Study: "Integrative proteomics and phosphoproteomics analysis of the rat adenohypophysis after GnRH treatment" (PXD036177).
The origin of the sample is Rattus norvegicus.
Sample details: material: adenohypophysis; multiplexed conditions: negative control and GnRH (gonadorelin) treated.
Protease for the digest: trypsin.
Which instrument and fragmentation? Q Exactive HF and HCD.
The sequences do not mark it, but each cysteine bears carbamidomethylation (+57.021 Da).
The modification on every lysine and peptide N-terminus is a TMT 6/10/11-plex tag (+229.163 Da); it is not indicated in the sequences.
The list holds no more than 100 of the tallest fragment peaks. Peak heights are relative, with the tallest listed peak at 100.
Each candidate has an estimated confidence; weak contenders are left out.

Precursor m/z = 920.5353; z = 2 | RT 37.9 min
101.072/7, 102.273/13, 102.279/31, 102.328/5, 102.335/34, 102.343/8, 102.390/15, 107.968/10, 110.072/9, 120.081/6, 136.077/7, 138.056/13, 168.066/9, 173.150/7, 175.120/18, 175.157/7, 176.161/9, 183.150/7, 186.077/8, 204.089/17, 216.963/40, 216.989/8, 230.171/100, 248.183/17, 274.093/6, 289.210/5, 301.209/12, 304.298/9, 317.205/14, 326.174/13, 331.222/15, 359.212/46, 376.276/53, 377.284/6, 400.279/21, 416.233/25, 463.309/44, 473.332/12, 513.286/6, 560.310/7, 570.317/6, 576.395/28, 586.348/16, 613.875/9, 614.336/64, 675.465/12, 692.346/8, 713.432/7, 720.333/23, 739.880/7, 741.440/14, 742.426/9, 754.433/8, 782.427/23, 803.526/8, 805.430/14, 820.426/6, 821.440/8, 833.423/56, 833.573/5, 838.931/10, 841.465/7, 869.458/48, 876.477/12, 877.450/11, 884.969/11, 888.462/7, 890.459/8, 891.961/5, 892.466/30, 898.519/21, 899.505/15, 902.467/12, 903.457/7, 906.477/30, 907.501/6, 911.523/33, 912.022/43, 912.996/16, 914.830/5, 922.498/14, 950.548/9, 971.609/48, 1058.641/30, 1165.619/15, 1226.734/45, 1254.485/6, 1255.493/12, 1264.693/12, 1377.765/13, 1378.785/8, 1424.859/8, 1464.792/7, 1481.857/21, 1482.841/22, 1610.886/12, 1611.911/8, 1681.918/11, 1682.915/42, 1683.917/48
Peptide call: EGPTPASPAQVLSK
Match probability: 99%
Modifications: only the fixed ones; Share of listed intensity explained: 45%; Backbone bonds with an ion: 11 of 13; Protein's organism: Rattus norvegicus; Precursor neutral mass: 1839.056 Da; Order taken from the database: P5-A6, P8-A9
Ion assignments: y1 (376.276); y2 (463.309); y3 (576.395); y4 (675.465); y5 (803.526); y7 (971.609); y8 (1058.641); y10 (1226.734); y10^2+ (613.875); y12 (1424.859); y13 (1481.857); y13^2+ (741.440); b1 (359.212); b2 (416.233); b3 (513.286); b4 (614.336); b6 (782.427); b7 (869.458); b10 (1165.619); b11 (1264.693); b12 (1377.765); b13 (1464.792); a1 (331.222); a6 (754.433); a7 (841.465); prec-H2O^2+ (911.523); prec-NH3^2+ (912.022); imm. Q (101.072); intact tag (230.171)